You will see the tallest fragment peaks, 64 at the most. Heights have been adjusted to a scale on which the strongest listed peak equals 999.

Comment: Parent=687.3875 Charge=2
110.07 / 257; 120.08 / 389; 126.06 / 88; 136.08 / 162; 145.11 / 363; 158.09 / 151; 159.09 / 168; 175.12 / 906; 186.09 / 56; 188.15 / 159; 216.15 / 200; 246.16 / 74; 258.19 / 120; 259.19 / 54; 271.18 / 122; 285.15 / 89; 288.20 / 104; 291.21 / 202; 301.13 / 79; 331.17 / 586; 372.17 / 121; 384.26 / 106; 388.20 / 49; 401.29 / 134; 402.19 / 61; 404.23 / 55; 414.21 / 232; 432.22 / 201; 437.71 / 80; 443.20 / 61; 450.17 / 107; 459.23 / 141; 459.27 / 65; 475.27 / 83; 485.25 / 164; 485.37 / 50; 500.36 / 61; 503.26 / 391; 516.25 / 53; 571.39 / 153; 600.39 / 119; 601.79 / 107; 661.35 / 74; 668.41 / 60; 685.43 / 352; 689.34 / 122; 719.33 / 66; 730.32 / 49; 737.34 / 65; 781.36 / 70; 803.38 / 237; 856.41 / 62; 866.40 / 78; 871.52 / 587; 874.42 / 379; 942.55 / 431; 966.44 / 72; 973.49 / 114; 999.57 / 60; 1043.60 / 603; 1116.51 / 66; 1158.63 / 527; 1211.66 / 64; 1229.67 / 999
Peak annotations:
  175.12 y1
  288.20 y2
  401.29 y3
  500.36 y4
  571.39 y5
  685.43 y6
  871.52 y7
  942.55 y8
  1043.60 y9
  1158.63 y10
  216.15 b1
  331.17 b2
  432.22 b3
  503.26 b4
  689.34 b5
  803.38 b6
  874.42 b7
  973.49 b8
  158.09 y1-NH3
  271.18 y2-NH3
  384.26 y3-NH3
  668.41 y6-NH3
  414.21 b3-H2O
  485.25 b4-H2O
  856.41 b7-H2O
  188.15 a1
  404.23 a3
  475.27 a4
  661.35 a5
  186.09 NA internal
  285.15 NAV internal
  301.13 WN internal
  372.17 AWN internal
  443.20 AWNA internal
  159.09 imm W
  145.11 tag ion
Top hit: (+144.10)-ADTAWNAVLLR
Confidence: 99%
Elemental formula: C59[13C]3H100N17[15N]O17
Error: +1.4 ppm
Backbone bonds with an ion: 10 of 10
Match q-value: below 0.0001
Source protein: UDP-glucose 4-epimerase (Gale, Q8R059)
Protein's organism: Mus musculus
Order not shown by the fragments: none

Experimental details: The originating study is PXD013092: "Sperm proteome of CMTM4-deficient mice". The sample was taken from Mus musculus. The enzyme used for digestion was trypsin. Data acquired on Q Exactive.